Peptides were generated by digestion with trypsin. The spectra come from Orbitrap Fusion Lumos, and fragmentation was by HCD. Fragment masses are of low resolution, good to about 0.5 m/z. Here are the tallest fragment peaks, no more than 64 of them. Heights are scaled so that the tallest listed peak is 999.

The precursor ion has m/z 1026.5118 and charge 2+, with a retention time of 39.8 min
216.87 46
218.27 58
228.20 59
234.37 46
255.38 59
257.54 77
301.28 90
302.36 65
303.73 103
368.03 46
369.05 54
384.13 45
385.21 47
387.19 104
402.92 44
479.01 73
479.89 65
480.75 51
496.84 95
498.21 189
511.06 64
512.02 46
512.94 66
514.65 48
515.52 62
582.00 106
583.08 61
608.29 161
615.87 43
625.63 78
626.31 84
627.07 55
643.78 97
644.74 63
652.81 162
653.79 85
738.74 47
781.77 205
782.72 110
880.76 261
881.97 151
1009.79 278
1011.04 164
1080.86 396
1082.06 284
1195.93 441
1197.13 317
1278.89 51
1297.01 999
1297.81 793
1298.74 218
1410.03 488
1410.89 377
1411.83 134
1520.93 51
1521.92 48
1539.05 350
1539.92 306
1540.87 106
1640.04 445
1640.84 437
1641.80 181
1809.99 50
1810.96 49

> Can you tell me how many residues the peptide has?
It contains 19 residues.

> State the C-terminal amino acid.
Arginine [R].

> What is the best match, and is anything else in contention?
1. ELGLTEITDAEVEAATYAR - 99%

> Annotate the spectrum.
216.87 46 unassigned
218.27 58 unassigned
228.20 59 unassigned
234.37 46 unassigned
255.38 59 unassigned
257.54 77 unassigned
301.28 90 unassigned
302.36 65 unassigned
303.73 103 unassigned
368.03 46 unassigned
369.05 54 unassigned
384.13 45 unassigned
385.21 47 unassigned
387.19 104 unassigned
402.92 44 unassigned
479.01 73 unassigned
479.89 65 unassigned
480.75 51 unassigned
496.84 95 unassigned
498.21 189 unassigned
511.06 64 unassigned
512.02 46 unassigned
512.94 66 unassigned
514.65 48 b5
515.52 62 unassigned
582.00 106 unassigned
583.08 61 unassigned
608.29 161 unassigned
615.87 43 unassigned
625.63 78 b6-H2O
626.31 84 unassigned
627.07 55 unassigned
643.78 97 b6
644.74 63 unassigned
652.81 162 y6
653.79 85 y6 isotope
738.74 47 b7-H2O
781.77 205 y7
782.72 110 y7 isotope
880.76 261 y8
881.97 151 unassigned
1009.79 278 y9
1011.04 164 unassigned
1080.86 396 y10
1082.06 284 y10 isotope
1195.93 441 y11
1197.13 317 y11 isotope
1278.89 51 y12-H2O
1297.01 999 y12
1297.81 793 y12 isotope
1298.74 218 unassigned
1410.03 488 y13
1410.89 377 y13 isotope
1411.83 134 unassigned
1520.93 51 y14-H2O
1521.92 48 unassigned
1539.05 350 y14
1539.92 306 y14 isotope
1540.87 106 unassigned
1640.04 445 y15
1640.84 437 y15 isotope
1641.80 181 unassigned
1809.99 50 unassigned
1810.96 49 unassigned

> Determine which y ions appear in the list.
y6, y7, y8, y9, y10, y11, y12, y13, y14 and y15.

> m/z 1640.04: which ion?
The m/z 1640.04 peak is y15, meaning the last 15 residues (TEITDAEVEAATYAR), charge 1+.

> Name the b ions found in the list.
b5 and b6.

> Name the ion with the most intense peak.
m/z: 1297.01 | Ion: y12 | Description: the last 12 residues (TDAEVEAATYAR), charge 1+